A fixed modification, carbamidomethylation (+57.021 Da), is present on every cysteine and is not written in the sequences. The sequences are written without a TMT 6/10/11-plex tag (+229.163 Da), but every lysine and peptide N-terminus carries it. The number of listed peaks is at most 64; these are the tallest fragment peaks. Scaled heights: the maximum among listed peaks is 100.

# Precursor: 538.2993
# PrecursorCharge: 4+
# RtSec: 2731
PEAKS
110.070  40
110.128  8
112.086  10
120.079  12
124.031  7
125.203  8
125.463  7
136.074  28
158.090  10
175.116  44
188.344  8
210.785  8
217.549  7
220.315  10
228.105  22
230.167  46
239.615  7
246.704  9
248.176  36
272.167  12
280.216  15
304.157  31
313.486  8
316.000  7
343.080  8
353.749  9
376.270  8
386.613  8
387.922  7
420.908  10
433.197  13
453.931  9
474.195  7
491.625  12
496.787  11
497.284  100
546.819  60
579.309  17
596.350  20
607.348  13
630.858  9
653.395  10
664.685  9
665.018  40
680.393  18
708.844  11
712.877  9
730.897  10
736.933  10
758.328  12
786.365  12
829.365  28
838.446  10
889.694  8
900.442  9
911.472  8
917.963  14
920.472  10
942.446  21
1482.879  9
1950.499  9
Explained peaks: 175.116 -> y1, 304.157 -> y2, 433.197 -> y3, 579.309 -> y10^2+, 708.844 -> y13^2+, 497.284 -> b5^2+, 546.819 -> b6^2+, 596.350 -> b7^2+, 158.090 -> y1-17, 758.328 -> y6-17, 829.365 -> y7-17, 942.446 -> y8-17, 112.086 -> R-17 immonium, 120.079 -> F immonium, 230.167 -> whole tag
Possible identities: {"KFSGDVVLAARDEER": "99%"}
Chemical formula: C88[13C]8H158N24[15N]2O29
Error: -10.0 ppm
Explained intensity: 44%
Cleavages seen: 7 of 14
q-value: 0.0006
Protein: Carbonyl reductase [NADPH] 1 (Cbr1, P48758)
Organism: Mus musculus
Order not fixed by the main ion series: K1-F2, S3-D5, L8-D12

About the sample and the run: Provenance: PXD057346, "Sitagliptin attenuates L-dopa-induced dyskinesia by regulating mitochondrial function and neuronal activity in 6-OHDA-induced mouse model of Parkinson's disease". Taxon: Mus musculus. Sample conditions: run type: fraction series; material: striatum; mixed conditions: vehicle + L-dopa and sitagliptin + L-dopa; fraction: fraction 03. Digestion protease: trypsin. Instrument used: Orbitrap Exploris 240. Fragmentation used: HCD.